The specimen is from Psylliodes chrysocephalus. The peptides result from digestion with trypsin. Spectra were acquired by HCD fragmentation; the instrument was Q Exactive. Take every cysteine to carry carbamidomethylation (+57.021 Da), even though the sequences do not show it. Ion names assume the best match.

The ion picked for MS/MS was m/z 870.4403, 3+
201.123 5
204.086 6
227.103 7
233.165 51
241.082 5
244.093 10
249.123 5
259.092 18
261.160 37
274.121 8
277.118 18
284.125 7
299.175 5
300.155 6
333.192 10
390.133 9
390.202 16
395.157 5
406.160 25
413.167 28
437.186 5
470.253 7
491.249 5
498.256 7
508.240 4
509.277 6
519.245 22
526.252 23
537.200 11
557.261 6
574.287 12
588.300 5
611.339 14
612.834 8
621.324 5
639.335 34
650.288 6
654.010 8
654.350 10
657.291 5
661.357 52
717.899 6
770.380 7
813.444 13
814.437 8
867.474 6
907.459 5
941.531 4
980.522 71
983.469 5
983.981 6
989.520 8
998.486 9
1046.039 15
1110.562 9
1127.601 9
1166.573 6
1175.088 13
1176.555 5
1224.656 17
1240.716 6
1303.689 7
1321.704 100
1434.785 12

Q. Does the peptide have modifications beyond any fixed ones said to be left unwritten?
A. No modification to report.

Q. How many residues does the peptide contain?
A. The peptide has 22 residues.

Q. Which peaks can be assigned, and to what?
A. 333.19 [y2], 470.25 [y3], 813.44 [y6], 941.53 [y7], 1127.60 [y9], 1224.66 [y10], 612.83 [y10²⁺], 1321.70 [y11], 661.36 [y11²⁺], 1434.79 [y12], 717.90 [y12²⁺], 867.47 [y15²⁺], 980.52 [y17²⁺], 1046.04 [y18²⁺], 1110.56 [y19²⁺], 1175.09 [y20²⁺], 261.16 [b2], 390.20 [b3], 519.25 [b4], 650.29 [b5], 1303.69 [y11-H2O], 1166.57 [y20-NH3²⁺], 233.17 [a2], 491.25 [a4], 227.10 [int PE], 241.08 [int EE-H2O], 249.12 [int FE-CO], 259.09 [int EE], 277.12 [int FE], 284.13 [int PEG], 300.16 [int GEI], 390.13 [int EEM], 406.16 [int FEE], 413.17 [int PEGE], 526.25 [int PEGEI], 537.20 [int FEEM], 639.34 [int PEGEIL]

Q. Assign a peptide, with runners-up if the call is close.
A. IFEEMPEGEILPPGEKPVFHWK
Posterior probability: 99%

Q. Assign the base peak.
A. Identity of m/z 1321.704: y11 - the last 11 residues (PPGEKPVFHWK), charge 1+.

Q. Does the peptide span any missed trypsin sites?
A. None present.

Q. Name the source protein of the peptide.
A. Obscurin (PSYICH_LOCUS8494, A0A9P0GFX6), residues 1157 to 1178.